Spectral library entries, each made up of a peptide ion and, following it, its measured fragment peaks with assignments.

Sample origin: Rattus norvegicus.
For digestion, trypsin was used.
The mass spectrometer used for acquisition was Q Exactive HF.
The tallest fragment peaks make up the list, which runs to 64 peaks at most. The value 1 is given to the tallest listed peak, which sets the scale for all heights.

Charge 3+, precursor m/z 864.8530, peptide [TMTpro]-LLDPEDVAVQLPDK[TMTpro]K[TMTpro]
```text
110.071,0.133
120.081,0.095
136.076,0.038
173.128,0.035
175.119,0.050
230.170,0.133
233.181,0.045
305.215,0.102 = cleaved tag
323.225,0.139
342.130,0.185 = DPE internal
390.304,0.057 = a1
418.299,0.235 = b1
451.320,0.138 = y1
457.157,0.034 = DPED internal
512.235,0.041 = PEDVA internal
531.383,0.142 = b2
645.410,0.049
646.410,0.902 = b3
728.504,0.038
749.454,0.037
872.506,0.076 = b5
883.623,0.218 = y2
896.521,0.044
935.568,0.079
938.577,0.038
939.580,0.048
940.583,0.097
987.533,0.628 = b6
998.651,0.041 = y3
1052.668,0.064
1086.601,0.282 = b7
1095.703,1.000 = y4
1157.637,0.297 = b8
1163.703,0.037
1208.788,0.268 = y5
1217.211,0.057
1256.708,0.148 = b9
1319.820,0.074 = y6-17
1336.846,0.181 = y6
1384.766,0.085 = b10
1435.915,0.113 = y7
1461.808,0.098
1497.851,0.061 = b11
1506.951,0.090 = y8
1606.021,0.054 = y9
1786.005,0.044
1791.022,0.102
1947.143,0.233 = y12
2418.407,0.057
2431.419,0.126
2435.422,0.414
2460.308,0.036
2546.337,0.063
2574.525,0.060
2578.339,0.036
2591.543,0.667
2597.371,0.067
2615.428,0.121
2659.424,0.060
2744.437,0.047
2752.482,0.110
2758.488,0.048
2899.559,0.056
2998.624,0.055
```
Assignment confidence: 0.99

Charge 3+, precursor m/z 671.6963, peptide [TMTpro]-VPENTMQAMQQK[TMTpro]
```text
110.071,0.076
149.074,0.032
155.081,0.039
172.108,0.027 = QA-28 internal
198.087,0.026
200.103,0.076 = QA internal
230.170,0.241
232.177,0.045
233.180,0.062
260.106,0.084 = MQ internal
305.214,0.180 = cleaved tag
323.225,0.047
331.143,0.044 = MQA internal
341.146,0.058 = PEN internal
376.288,0.061 = a1
388.288,0.093
400.235,0.047
403.280,0.026
404.283,0.568 = b1
424.183,0.035
442.194,0.026 = PENT internal
451.320,1.000 = y1
561.369,0.036 = y2-18
562.352,0.122 = y2-17
564.404,0.101
579.379,0.254 = y2
614.383,0.048
630.379,0.188 = b3
653.394,0.061
689.427,0.101 = y3-18
690.411,0.142 = y3-17
701.292,0.032 = PENTMQ internal
707.437,0.191 = y3
711.473,0.039
712.476,0.057
740.339,0.061
744.421,0.293 = b4
801.442,0.047
817.475,0.056 = a5
827.458,0.282 = b5-18
838.478,0.148 = y4
841.518,0.047
845.468,0.617 = b5
853.422,0.036
883.478,0.066
909.514,0.111 = y5
940.456,0.056
958.498,0.081 = b6-18
970.562,0.039
976.509,0.212 = b6
1020.547,0.025 = y6-17
1037.574,0.042 = y6
1055.483,0.070
1071.610,0.029
1087.545,0.029 = b7-17
1104.569,0.057 = b7
1175.605,0.167 = b8
1186.630,0.045
1691.848,0.053
1701.883,0.147
1782.962,0.056
1851.982,0.100
1855.997,0.350
2013.121,0.123
```
Assignment confidence: 0.99